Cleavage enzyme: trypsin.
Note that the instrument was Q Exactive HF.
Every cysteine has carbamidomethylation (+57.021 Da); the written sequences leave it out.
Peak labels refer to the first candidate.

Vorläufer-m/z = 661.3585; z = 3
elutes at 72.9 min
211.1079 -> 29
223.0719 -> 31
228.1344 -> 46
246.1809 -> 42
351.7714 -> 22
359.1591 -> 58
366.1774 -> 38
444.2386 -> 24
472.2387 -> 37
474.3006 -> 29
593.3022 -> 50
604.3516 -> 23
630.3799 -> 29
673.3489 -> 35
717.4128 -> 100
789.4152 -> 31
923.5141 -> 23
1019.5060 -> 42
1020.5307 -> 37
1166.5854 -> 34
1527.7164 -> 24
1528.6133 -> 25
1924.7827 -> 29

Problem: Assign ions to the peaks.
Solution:
- 211.1079: b(2)-17
- 228.1344: b(2)
- 246.1809: y(2)
- 366.1774: int(VEH)
- 593.3022: b(5)
- 630.3799: y(6)
- 717.4128: y(7)
- 789.4152: b(7)
- 1019.5060: b(9)
- 1166.5854: b(10)

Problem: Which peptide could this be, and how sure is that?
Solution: VQVEHPVTEFVSGVDIVK
Chance of being right: 99%

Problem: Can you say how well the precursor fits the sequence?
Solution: Theory gives m/z 661.3580; the error is then +0.8 ppm.

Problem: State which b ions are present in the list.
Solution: b2, b5, b7, b9 and b10.